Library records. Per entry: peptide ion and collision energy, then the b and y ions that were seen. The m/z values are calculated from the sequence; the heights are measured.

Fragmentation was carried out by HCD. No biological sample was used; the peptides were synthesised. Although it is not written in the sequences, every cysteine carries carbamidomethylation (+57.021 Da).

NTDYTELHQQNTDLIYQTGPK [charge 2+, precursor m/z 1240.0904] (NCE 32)
147.113 [7] (y1)
216.098 [26] (b2)
244.166 [55] (y2)
301.187 [85] (y3)
331.125 [29] (b3)
402.235 [90] (y4)
494.188 [21] (b4)
530.293 [48] (y5)
595.236 [11] (b5)
693.357 [100] (y6)
724.278 [31] (b6)
780.832 [21] (b13++)
806.441 [32] (y7)
821.913 [51] (y14++)
837.362 [32] (b7)
837.374 [32] (b14++)
878.455 [19] (y15++)
919.525 [37] (y8)
942.976 [5] (y16++)
974.421 [47] (b8)
993.500 [11] (y17++)
1034.552 [16] (y9)
1075.032 [22] (y18++)
1102.480 [23] (b9)
1132.545 [10] (y19++)
1135.599 [20] (y10)
1183.069 [4] (y20++)
1230.539 [19] (b10)
1249.642 [36] (y11)
1344.582 [11] (b11)
1377.701 [37] (y12)
1445.629 [7] (b12)
1505.759 [44] (y13)
1560.656 [14] (b13)
1642.818 [41] (y14)
1673.740 [11] (b14)
1755.902 [15] (y15)
1786.824 [17] (b15)
1949.888 [6] (b16)

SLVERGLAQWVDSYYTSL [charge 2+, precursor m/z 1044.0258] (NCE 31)
132.102 [6] (y1)
201.123 [23] (b2)
219.134 [47] (y2)
300.192 [2] (b3)
320.182 [35] (y3)
477.772 [2] (b9++)
483.245 [17] (y4)
570.812 [29] (b10++)
585.336 [18] (b5)
620.346 [20] (b11++)
642.357 [7] (b6)
646.308 [2] (y5)
677.859 [19] (b12++)
721.375 [26] (b13++)
733.340 [2] (y6)
755.441 [41] (b7)
802.907 [8] (b14++)
826.478 [48] (b8)
934.963 [3] (b16++)
954.537 [100] (b9)
1140.616 [55] (b10)
1239.684 [64] (b11)
1354.711 [43] (b12)
1441.743 [23] (b13)
1604.807 [24] (b14)
1767.870 [4] (b15)

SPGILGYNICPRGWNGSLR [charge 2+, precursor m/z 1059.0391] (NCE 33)
175.119 [100] (y1)
185.092 [8] (b2)
242.114 [70] (b3)
288.203 [7] (y2)
355.198 [44] (b4)
432.257 [9] (y4)
468.282 [22] (b5)
688.366 [9] (b7)
715.359 [6] (y12++)
789.400 [37] (y7)
881.944 [11] (y15++)
966.997 [38] (y17++)
1015.523 [16] (y18++)
1042.554 [44] (y9)
1075.524 [11] (b10)

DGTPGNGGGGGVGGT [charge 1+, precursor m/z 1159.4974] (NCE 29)
333.177 [1] (y4)
390.198 [1] (y5)
447.220 [1] (y6)
504.241 [3] (y7)
542.221 [2] (b6)
561.263 [5] (y8)
599.242 [2] (b7)
618.284 [10] (y9)
656.263 [2] (b8)
713.285 [3] (b9)
732.327 [5] (y10)
770.306 [2] (b10)
789.349 [3] (y11)
827.328 [5] (b11)
886.401 [100] (y12)
926.396 [9] (b12)
983.418 [3] (b13)
987.449 [5] (y13)
1040.439 [3] (b14)